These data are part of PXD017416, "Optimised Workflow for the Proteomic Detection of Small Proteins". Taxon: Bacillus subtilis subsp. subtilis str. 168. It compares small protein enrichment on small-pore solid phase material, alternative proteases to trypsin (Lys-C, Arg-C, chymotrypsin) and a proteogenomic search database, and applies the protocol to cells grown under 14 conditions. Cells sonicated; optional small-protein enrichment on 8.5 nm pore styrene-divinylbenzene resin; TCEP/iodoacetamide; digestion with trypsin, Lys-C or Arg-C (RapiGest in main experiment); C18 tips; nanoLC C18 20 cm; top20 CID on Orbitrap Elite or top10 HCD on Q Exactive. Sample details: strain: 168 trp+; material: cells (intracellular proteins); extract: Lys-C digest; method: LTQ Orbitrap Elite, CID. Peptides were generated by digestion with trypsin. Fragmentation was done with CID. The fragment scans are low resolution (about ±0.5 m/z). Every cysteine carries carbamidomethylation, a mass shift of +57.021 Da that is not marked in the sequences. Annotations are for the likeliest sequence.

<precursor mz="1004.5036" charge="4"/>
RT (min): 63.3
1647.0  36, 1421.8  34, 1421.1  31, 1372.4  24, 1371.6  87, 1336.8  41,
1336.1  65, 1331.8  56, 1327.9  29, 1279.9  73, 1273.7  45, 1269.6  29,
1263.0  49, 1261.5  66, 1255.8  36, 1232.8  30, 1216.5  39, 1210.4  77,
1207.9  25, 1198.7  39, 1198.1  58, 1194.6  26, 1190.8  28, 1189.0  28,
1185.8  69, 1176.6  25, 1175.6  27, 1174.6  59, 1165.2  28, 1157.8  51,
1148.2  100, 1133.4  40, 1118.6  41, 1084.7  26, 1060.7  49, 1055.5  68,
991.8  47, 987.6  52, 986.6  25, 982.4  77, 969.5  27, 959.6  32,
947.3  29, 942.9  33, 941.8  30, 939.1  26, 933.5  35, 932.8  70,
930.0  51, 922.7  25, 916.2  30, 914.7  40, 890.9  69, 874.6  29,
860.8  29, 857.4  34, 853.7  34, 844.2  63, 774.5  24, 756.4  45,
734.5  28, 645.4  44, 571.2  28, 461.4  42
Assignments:
461.4	y4
645.4	y6
959.6	y9
1060.7	y10
1174.6	y11
1273.7	y12
969.5	y26^3
1216.5	y35^3
941.8	b19^2
991.8	b20^2
1055.5	b21^2
1133.4	b23^2
1198.1	b24^2
1279.9	b25^2
1336.1	b26^2
1371.6	b27^2
1421.1	b28^2
1189.0	y22^2 or b24-H2O^2
1175.6	y11 iso1
Rank 1: VIGVGGGGNNAVNR(+0.98)MIENEVQGVEYIAVNTDAQALNLSK (prob. 0.35); else VIGVGGGGNNAVNRMIEN(+0.98)EVQGVEYIAVNTDAQALNLSK (prob. 0.20); else VIGVGGGGNNAVNRMIENEVQ(+0.98)GVEYIAVNTDAQALNLSK (prob. 0.10); else VIGVGGGGNNAVN(+0.98)RMIENEVQGVEYIAVNTDAQALNLSK (prob. 0.10)
These differ only in where the modification sits.